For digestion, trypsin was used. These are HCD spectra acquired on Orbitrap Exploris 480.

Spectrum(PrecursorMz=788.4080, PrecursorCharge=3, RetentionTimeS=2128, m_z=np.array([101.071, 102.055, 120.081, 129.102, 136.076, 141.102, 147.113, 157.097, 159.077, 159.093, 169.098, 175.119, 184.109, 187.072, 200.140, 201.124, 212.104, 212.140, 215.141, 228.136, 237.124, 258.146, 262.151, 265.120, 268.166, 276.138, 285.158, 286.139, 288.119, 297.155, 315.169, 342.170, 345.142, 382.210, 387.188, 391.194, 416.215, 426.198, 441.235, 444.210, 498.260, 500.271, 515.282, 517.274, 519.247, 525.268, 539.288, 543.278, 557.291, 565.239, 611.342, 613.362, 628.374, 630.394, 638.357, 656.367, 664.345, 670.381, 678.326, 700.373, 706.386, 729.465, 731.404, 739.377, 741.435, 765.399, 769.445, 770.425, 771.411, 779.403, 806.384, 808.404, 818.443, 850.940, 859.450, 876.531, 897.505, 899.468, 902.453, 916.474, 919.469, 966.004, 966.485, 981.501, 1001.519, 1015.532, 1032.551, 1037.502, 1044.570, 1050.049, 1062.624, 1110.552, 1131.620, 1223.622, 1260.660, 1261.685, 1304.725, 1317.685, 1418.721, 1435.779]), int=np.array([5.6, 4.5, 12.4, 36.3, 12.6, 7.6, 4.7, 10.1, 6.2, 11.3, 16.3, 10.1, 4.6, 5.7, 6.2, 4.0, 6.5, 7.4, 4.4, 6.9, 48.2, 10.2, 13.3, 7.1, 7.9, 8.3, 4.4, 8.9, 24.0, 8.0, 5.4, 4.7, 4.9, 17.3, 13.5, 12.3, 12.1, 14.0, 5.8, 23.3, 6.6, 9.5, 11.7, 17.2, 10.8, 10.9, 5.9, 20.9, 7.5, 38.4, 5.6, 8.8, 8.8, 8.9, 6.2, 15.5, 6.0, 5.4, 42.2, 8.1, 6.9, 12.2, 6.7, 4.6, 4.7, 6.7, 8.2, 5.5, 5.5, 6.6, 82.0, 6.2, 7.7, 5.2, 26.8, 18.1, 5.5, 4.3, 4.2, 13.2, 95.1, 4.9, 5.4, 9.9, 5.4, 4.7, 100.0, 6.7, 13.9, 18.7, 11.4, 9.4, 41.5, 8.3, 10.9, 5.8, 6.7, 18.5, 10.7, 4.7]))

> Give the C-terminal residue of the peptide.
K, lysine.

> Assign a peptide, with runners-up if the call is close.
* TYPAVNPNAMGNAWFVQNLKK	almost certain, 99%

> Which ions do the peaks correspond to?
101.071  immonium Q
120.081  immonium F
129.102  y1-H2O
136.076  immonium Y
147.113  y1
159.093  immonium W
237.124  a2
265.120  b2
613.362  y5-NH3
630.394  y5
700.373  y19³⁺
729.465  y6
850.940  y15-NH3²⁺
859.450  y15²⁺
876.531  y7
916.474  y16²⁺
966.004  y17²⁺
1001.519  y18²⁺
1050.049  y19²⁺
1062.624  y8
1304.725  y11
1418.721  y12-NH3
1435.779  y12